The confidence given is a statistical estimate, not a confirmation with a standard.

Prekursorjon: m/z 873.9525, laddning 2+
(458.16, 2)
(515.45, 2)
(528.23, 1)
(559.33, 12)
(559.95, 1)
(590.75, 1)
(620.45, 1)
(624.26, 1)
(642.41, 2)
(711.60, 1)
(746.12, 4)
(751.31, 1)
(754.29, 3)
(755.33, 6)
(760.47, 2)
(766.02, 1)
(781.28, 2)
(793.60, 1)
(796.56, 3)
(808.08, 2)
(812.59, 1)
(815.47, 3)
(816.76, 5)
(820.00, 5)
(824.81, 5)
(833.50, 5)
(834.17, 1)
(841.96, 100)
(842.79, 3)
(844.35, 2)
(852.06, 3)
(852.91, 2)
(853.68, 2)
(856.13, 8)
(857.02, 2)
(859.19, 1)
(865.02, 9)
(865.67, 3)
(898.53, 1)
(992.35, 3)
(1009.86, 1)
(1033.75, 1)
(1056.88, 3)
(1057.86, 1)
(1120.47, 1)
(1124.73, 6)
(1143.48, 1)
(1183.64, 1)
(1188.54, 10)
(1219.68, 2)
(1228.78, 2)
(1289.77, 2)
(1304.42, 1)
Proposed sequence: [TMT6plex]-AVQNIGNM[Oxidation]DTPVSR
Certainty: probable
PTMs: a TMT 6/10/11-plex tag on the N-terminus and oxidation on M8 | Monoisotopic mass: 1745.8933 Da | Mass error: -1.6 ppm | Explained intensity: 17% | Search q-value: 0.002 | Protein: Ras GTPase-activating protein 4 (Rasa4, Q6PFQ7) | Residues: 505-518 | Neutral mass: 1745.890 Da | Residues the ladder does not order: A1-I5, G6-D9, P11-R14
Interpreted peaks: y4 = 458.16; y5 = 559.33; b5 = 755.33; parent-H2O^2+ = 865.02; y9 = 992.35; b9 = 1188.54

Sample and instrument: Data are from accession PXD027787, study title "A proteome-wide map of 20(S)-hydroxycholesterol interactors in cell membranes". Sample source (organism): Mus musculus. Sample details: strain: NIH3T3; material: cell lysate; extract: biotinylated 20(S)-hydroxycholesterol probe pulldown; method: TMT6plex labelling, real-time search. Protease used: trypsin. Fragmentation type: CID. The fragment scans are low resolution (about ±0.5 m/z).